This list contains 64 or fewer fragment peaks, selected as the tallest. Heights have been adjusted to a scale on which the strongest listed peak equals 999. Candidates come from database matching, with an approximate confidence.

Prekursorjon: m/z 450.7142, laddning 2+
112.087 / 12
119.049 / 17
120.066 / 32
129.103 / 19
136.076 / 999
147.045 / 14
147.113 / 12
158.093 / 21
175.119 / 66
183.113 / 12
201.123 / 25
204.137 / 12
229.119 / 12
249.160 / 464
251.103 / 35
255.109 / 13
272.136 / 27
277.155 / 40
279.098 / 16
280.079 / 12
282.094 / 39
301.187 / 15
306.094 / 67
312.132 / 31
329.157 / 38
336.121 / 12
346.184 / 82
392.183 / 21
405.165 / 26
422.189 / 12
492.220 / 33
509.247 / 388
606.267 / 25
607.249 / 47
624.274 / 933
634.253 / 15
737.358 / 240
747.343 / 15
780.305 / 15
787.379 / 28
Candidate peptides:
* YIDYGNR [99%]
Modified residues: none; Formula: C40H57N11O13; Precursor mass error: +0.1 ppm; Bond coverage: 5 of 6; Protein match: Staphylococcal nuclease domain-containing protein 1 (SND1, Q7KZF4); Protein positions: 763-769; Species: Homo sapiens; Cleavage: one end was not made by the enzyme
Interpreted peaks:
mz,ion
112.087,R-NH3 immonium
136.076,Y immonium
158.093,y1-NH3
175.119,y1
201.123,internal ID-CO
229.119,internal ID
249.160,a2
251.103,internal DY-CO
272.136,y2-NH3
277.155,b2
279.098,internal DY
329.157,y3-NH3
336.121,internal DYG
346.184,y3
392.183,b3
492.220,y4-NH3
509.247,y4
606.267,y5-H2O
607.249,y5-NH3
624.274,y5
737.358,y6

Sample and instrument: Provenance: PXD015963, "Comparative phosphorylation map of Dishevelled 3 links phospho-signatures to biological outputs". Sample species: Homo sapiens. FLAG-DVL3 immunoprecipitation, SDS-PAGE band excision, trypsin then chymotrypsin in-gel digestion; 1/10 analysed directly, 9/10 TiO2 phosphopeptide enriched; nanoLC C18 65 min gradient, Orbitrap Elite top10 DDA with HCD. Conditions of this sample: strain: HEK293T; material: cells, anti-FLAG immunoprecipitate (DVL3 gel band); genotype: FLAG-DVL3 overexpression; treatment: TTBK2 co-expression; extract: unenriched digest. The proteins underwent trypsin digestion. Fragmentation was carried out by HCD, with LTQ Orbitrap Elite as the instrument.